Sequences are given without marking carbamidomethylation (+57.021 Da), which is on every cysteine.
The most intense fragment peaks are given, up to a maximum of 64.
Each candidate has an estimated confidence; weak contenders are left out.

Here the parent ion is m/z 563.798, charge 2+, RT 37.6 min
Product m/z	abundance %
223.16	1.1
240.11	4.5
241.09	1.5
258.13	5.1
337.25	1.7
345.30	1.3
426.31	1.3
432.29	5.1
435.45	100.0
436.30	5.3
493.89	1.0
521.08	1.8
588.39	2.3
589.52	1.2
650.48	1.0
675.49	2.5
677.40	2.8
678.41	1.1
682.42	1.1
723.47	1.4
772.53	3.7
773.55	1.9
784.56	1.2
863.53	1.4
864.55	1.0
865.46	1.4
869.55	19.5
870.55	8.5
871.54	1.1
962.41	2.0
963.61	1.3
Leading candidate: EQPPSGVWVK 99%
Mods: none; Chemical formula: C52H79N13O15; Calculated mass: 1125.5819 Da; Matched intensity: 84%; Neutral mass: 1125.581 Da
Ions assigned:
m/z 435.45: y8++
m/z 869.55: y8
m/z 870.55: y8 iso1
m/z 258.13: b2
m/z 432.29: y3
m/z 240.11: b2-H2O
m/z 772.53: y7
m/z 677.40: b7-H2O
m/z 675.49: y6
m/z 588.39: y5
m/z 773.55: y7 iso1
m/z 589.52: y5 iso1

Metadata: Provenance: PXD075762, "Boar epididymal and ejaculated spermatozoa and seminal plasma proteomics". Source species: Sus scrofa domesticus. Experimental condition: strain: Pietrain; material: ejaculated spermatozoa; health: mature fertile; fraction: gel band 3; extract: SDS extraction, SDS-PAGE in-gel tryptic digest. The proteins were cleaved with trypsin. The spectra come from LTQ Orbitrap Velos, and fragmentation was by CID. Expect fragment mass errors of up to 0.5 m/z.